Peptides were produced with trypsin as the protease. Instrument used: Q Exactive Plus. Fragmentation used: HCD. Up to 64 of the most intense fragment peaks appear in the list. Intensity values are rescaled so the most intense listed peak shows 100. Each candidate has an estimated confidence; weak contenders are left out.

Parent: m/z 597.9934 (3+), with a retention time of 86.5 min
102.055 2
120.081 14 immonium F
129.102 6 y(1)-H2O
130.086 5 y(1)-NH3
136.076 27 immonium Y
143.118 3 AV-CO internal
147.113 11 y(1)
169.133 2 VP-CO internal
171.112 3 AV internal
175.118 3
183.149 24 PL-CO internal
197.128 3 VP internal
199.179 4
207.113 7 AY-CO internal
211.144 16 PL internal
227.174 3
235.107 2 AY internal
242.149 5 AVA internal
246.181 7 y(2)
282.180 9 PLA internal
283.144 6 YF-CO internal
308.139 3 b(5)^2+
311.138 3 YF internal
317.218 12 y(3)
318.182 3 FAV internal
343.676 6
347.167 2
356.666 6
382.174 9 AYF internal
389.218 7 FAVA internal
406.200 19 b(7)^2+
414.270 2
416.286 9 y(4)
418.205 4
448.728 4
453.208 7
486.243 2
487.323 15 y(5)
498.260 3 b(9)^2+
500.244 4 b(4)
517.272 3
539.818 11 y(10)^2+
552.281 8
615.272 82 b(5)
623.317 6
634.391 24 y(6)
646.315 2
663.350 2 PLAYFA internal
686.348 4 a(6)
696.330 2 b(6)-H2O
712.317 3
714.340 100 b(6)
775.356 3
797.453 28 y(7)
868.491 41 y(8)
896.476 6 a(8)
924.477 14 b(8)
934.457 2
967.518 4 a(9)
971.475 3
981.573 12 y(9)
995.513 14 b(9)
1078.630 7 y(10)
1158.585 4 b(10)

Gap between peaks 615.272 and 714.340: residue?
The gap amounts to 99.068; the matching residue is valine (V) at residue mass 99.068.

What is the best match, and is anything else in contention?
IRDDDVPLAYFAVAVK
Reliability: almost certain, 99%